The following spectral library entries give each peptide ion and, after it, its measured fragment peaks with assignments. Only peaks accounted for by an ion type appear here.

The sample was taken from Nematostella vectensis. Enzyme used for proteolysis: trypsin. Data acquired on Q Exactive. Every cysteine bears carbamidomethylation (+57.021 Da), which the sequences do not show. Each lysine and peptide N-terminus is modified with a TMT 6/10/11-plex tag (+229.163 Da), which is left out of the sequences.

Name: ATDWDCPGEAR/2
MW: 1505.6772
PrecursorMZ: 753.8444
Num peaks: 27
102.055 4 imm(E)
112.087 9 imm(R-NH3)
133.043 9 imm(C(cam))
155.081 11 int(PG)
158.092 10 y1-NH3
175.118 52 y1
187.070 3 int(GE)
201.086 3 int(EA)
229.129 10 y2-NH3
230.169 100 cleaved tag
246.155 66 y2
273.211 25 a1
284.123 12 int(PGE)
301.206 25 b1
355.159 3 int(PGEA)
374.257 4 a2
402.254 9 b2
512.243 11 y5-NH3
517.280 54 b3
529.271 17 y5
671.286 3 y6-H2O
689.300 65 y6
703.355 6 b4
804.321 5 y7
818.385 45 b5
978.418 11 b6
990.404 16 y8
Estimated confidence: 99%